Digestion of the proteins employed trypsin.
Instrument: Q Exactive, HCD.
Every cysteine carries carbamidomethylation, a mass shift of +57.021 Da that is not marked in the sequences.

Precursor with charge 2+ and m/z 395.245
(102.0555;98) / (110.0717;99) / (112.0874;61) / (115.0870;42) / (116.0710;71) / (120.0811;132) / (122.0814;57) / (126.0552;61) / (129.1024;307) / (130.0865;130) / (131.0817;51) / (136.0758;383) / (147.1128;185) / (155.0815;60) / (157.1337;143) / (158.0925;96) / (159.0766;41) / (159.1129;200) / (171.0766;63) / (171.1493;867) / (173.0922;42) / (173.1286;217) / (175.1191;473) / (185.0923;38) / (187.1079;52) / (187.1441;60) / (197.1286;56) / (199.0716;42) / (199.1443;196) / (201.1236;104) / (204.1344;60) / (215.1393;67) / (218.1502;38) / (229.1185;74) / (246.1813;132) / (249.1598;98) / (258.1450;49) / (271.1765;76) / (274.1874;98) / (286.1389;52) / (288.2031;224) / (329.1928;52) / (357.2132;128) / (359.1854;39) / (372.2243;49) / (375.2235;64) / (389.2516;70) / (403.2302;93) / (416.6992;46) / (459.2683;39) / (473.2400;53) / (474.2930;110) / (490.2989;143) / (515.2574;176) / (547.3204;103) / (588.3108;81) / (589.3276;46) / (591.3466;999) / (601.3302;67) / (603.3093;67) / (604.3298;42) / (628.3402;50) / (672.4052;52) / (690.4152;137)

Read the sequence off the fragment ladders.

At charge 2+, a precursor m/z of 395.245 gives a neutral mass of 788.475 Da.

Here is the y series, read from the C-terminus and starting from water plus a proton (19.018):
y1 175.1191: +156.1013 = R
y2 288.2031: +113.0840 = L/I
y3 389.2516: +101.0485 = T
y4 490.2989: +101.0473 = T
y5 591.3466: +101.0477 = T
y6 690.4152: +99.0686 = V
From: last y ion; to: whole peptide (MH+); difference: 99.07 = V

Record: peptide VVTTTLR, matched; mass 788.476 Da, calculated. Telling L from I takes more than these masses.

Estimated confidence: 95%
Identified fragments:
y1	175.1191
y2	288.2031
y3	389.2516
y4	490.2989
y5	591.3466
y6	690.4152
b2	199.1443
y1-NH3	158.0925
y2-NH3	271.1765
y3-NH3	372.2243
y6-H2O	672.4052
a2	171.1493
int. VT-CO	173.1286
int. TL-CO	187.1441
int. TL-H2O	197.1286
int. VT	201.1236
int. TL	215.1393
Imm-R-NH3	112.0874